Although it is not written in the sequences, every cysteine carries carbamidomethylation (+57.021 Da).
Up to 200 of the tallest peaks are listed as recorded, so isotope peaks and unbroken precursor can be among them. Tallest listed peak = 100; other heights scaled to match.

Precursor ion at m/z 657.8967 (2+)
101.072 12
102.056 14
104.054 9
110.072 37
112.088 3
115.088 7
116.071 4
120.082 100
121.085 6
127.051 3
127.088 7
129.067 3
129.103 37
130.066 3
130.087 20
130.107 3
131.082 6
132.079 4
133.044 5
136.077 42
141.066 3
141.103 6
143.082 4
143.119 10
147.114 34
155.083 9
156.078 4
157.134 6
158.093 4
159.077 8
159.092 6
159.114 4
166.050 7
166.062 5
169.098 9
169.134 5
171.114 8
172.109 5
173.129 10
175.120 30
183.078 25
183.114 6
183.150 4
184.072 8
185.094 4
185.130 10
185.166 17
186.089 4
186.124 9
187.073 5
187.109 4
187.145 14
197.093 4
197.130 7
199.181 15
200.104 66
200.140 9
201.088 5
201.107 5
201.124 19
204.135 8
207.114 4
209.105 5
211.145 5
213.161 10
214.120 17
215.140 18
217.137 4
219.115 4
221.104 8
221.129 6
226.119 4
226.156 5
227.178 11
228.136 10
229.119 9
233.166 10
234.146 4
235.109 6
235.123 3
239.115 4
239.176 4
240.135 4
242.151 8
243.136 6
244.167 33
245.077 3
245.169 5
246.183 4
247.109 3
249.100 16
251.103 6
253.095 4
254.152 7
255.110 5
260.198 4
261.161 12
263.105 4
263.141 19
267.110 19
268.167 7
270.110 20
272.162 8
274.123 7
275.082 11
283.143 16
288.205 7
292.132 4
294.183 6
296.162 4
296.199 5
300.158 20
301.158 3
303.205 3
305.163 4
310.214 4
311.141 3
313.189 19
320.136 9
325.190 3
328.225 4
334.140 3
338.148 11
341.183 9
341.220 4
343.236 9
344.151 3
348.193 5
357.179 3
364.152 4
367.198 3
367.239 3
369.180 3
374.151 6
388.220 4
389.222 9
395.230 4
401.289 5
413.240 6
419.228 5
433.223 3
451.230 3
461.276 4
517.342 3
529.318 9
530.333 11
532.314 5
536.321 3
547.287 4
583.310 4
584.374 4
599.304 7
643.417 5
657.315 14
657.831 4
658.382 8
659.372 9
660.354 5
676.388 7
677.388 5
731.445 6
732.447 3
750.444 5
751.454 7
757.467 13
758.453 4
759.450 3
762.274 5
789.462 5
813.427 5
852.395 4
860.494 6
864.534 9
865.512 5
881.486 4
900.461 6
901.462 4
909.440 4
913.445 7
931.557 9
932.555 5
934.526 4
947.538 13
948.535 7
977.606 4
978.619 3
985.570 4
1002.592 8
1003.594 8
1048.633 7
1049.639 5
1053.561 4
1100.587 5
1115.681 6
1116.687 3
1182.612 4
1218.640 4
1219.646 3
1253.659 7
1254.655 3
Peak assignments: 147.114 is y_1 +K, 244.167 is y_2 +P, 343.236 is y_3 +V, 584.374 is y_5 +LQ, 731.445 is y_6 +F, 931.557 is y_8 +SL, 1115.681 is y_10 +LA, 200.104 is b_2 +AQ, 313.189 is b_3 +L, 129.103 is y_1-H2O, 130.087 is y_1-NH3, 226.156 is y_2-H2O, 985.570 is y_9-NH3, 183.078 is b_2-NH3, 296.162 is b_3-NH3, 367.198 is b_4-NH3, 172.109 is a_2, 254.152 is int. LAS-H2O, 272.162 is int. LAS, 325.190 is int. QVP, 341.220 is int. LQV, 348.193 is int. SLF, 389.222 is int. FLQ, 419.228 is int. ASLF, 461.276 is int. SLFL, 101.072 is imm(Q), 120.082 is imm(F), 121.085 is imm(F) iso1, 130.107 is y_1-H2O iso1, 201.107 is b_2 iso1, 245.169 is y_2 iso1, 732.447 is y_6 iso1, 932.555 is y_8 iso1, 1116.687 is y_10 iso1
Ranking:
  AQLASLFLQVPK: 0.99
Modifications: none
Formula: C62H103N15O16
Calculated mass: 1313.7707 Da
Precursor error: +6.2 ppm
Bonds covered: 8 of 11
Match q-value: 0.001
Protein match: Clathrin/coatomer adaptor adaptin-like N-terminal domain-containing protein (CAALFM_C403560WA, A0A1D8PLU9)
Species: Candida albicans
Neutral mass: 1313.779 Da
Order not shown by the fragments: A1-Q2, S5-L6, L8-Q9

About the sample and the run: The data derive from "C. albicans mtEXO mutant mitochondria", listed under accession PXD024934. Species of origin: Candida albicans. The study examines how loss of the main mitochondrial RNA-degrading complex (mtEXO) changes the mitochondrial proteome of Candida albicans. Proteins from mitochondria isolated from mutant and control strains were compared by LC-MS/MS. Sample details: material: isolated mitochondria; extract: FASP trypsin digest. Digestion of the proteins employed trypsin. Acquisition: HCD on LTQ Orbitrap Elite.